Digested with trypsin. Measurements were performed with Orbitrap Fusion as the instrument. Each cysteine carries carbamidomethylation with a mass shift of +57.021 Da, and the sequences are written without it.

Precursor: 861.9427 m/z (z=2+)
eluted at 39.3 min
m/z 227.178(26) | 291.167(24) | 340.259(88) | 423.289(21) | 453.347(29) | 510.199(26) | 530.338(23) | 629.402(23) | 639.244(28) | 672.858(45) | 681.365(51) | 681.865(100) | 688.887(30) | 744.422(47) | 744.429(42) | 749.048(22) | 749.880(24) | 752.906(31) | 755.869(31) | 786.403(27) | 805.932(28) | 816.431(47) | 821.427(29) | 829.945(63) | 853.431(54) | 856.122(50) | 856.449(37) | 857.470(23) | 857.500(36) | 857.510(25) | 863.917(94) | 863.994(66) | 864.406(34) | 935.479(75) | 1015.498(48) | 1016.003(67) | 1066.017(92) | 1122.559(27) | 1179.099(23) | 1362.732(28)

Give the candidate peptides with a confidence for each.
M(ox)AQYENLLDVLNKR (confidence 99%)

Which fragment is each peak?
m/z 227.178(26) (n/a) | 291.167(24) (n/a) | 340.259(88) (n/a) | 423.289(21) (n/a) | 453.347(29) (n/a) | 510.199(26) (b4) | 530.338(23) (y4) | 629.402(23) (y5) | 639.244(28) (b5) | 672.858(45) (n/a) | 681.365(51) (n/a) | 681.865(100) (n/a) | 688.887(30) (y11^2+) | 744.422(47) (n/a) | 744.429(42) (y6) | 749.048(22) (n/a) | 749.880(24) (n/a) | 752.906(31) (y12^2+) | 755.869(31) (n/a) | 786.403(27) (n/a) | 805.932(28) (n/a) | 816.431(47) (n/a) | 821.427(29) (n/a) | 829.945(63) (precursor-CH4SO^2+) | 853.431(54) (precursor-NH3^2+) | 856.122(50) (n/a) | 856.449(37) (n/a) | 857.470(23) (n/a) | 857.500(36) (n/a) | 857.510(25) (y7) | 863.917(94) (n/a) | 863.994(66) (n/a) | 864.406(34) (n/a) | 935.479(75) (n/a) | 1015.498(48) (n/a) | 1016.003(67) (n/a) | 1066.017(92) (n/a) | 1122.559(27) (n/a) | 1179.099(23) (n/a) | 1362.732(28) (n/a)

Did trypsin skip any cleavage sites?
1 found, after K13.

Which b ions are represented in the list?
b4 and b5.

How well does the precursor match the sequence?
The mass error is -3.6 ppm, as the calculated m/z is 861.9458.